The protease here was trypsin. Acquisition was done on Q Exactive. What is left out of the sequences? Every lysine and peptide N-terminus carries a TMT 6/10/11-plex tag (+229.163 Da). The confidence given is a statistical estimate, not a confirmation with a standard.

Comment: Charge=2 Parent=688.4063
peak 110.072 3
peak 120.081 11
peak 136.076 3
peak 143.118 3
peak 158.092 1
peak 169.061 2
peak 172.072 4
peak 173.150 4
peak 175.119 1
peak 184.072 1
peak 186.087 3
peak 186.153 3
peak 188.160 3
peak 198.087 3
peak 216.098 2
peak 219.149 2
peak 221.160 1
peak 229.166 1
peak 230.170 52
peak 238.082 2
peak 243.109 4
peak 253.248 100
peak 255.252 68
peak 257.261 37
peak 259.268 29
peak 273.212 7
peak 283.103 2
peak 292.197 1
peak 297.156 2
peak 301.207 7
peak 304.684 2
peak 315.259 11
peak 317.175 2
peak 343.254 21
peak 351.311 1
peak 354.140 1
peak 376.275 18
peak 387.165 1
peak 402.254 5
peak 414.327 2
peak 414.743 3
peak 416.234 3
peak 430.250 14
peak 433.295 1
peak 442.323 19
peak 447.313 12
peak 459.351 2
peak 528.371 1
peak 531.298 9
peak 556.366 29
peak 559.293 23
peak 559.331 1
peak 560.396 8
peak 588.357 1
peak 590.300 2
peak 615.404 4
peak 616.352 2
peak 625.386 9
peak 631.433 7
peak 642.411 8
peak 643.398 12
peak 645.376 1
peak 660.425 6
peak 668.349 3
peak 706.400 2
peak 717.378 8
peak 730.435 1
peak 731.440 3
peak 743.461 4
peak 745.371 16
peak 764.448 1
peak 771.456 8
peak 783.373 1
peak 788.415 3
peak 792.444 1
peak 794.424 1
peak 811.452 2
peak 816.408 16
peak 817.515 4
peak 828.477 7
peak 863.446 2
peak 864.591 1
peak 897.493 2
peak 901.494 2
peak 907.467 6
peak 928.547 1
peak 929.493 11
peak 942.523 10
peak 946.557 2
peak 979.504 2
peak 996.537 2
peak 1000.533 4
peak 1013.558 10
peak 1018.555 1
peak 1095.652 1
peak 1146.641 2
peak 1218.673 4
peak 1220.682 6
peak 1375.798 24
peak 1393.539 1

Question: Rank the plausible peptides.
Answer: {"AEEWALAK": "99%"}

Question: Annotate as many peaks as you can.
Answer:
- 230.17: intact tag
- 273.21: a1
- 301.21: b1
- 376.28: y1
- 387.17: int EWA
- 402.25: a2
- 430.25: b2
- 447.31: y2
- 531.30: a3
- 559.29: b3
- 560.40: y3
- 631.43: y4
- 717.38: a4
- 745.37: b4
- 788.42: a5
- 816.41: b5
- 817.52: y5
- 901.49: a6
- 928.55: y6-H2O
- 929.49: b6
- 946.56: y6
- 1000.53: b7
- 1375.80: precursor

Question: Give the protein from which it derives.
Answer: 60S ribosomal protein L7-4 (KIW84_076895, A0A9D4VZF6, Pisum sativum), residues 20 to 27.

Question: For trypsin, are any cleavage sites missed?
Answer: Zero.

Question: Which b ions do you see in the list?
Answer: b1, b2, b3, b4, b5, b6 and b7.